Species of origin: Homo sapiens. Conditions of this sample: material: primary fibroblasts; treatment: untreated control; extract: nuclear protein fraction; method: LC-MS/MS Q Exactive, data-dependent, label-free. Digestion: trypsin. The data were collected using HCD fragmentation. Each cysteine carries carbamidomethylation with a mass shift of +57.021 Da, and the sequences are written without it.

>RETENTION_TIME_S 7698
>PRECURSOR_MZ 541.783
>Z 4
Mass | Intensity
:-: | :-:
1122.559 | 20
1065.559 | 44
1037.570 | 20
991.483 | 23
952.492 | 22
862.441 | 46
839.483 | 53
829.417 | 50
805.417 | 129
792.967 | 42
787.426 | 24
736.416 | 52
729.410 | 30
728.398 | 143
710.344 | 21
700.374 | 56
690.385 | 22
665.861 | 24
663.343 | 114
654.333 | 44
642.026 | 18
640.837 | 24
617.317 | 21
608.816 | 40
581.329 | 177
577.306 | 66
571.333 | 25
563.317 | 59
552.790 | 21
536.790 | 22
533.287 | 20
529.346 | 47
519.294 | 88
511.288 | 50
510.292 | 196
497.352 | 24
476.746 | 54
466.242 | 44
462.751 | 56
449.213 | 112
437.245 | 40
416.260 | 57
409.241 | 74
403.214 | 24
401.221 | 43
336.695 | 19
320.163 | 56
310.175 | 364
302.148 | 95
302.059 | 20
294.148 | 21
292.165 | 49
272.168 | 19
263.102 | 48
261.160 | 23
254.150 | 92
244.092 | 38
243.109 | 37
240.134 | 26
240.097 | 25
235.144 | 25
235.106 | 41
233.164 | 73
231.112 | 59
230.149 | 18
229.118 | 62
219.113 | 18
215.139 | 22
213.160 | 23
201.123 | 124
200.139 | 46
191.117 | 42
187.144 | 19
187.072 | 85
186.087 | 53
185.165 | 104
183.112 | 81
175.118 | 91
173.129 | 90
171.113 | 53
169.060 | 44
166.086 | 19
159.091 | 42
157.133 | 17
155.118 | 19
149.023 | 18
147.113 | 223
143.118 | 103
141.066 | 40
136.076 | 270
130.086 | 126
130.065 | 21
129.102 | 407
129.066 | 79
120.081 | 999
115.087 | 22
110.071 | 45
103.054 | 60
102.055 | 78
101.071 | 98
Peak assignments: 101.071: immonium Q, 102.055: immonium E, 120.081: immonium F, 129.102: y1-H2O, 130.086: y1-NH3, 136.076: immonium Y, 143.118: internal LG-CO, 147.113: y1, 169.060: internal GE-H2O, 171.113: internal LG, 173.129: internal TV-CO, 183.112: internal TV-H2O, 186.087: internal GQ, 187.072: internal GE, 191.117: internal FA-CO, 201.123: internal TV, 219.113: internal FA, 229.118: internal LD, 233.164: internal FL-CO, 235.106: internal DF-CO, 244.092: internal GEG, 261.160: internal FL, 263.102: internal DF, 292.165: y2-H2O, 310.175: y2, 336.695: b5-H2O(2+), 403.214: b6(2+), 409.241: y3, 449.213: b3, 476.746: b7(2+), 510.292: y4, 533.287: b8(2+), 552.790: b9-H2O(2+), 563.317: y5-H2O, 577.306: b4, 581.329: y5, 617.317: b10-H2O(2+), 690.385: b5, 710.344: b12-NH3(2+), 728.398: y6, 805.417: b6, 952.492: b7, 1037.570: a8, 1065.559: b8
Candidate sequences:
- RYEKLDFLGEGQFATVYK, probability 99%
PTMs: none
Formula: C101H150N24O29
Calculated mass: 2163.1001 Da
Matched intensity: 67%
Taxon: Homo sapiens
Neutral mass: 2163.103 Da
Order not shown by the fragments: R1-E3, G9-Q12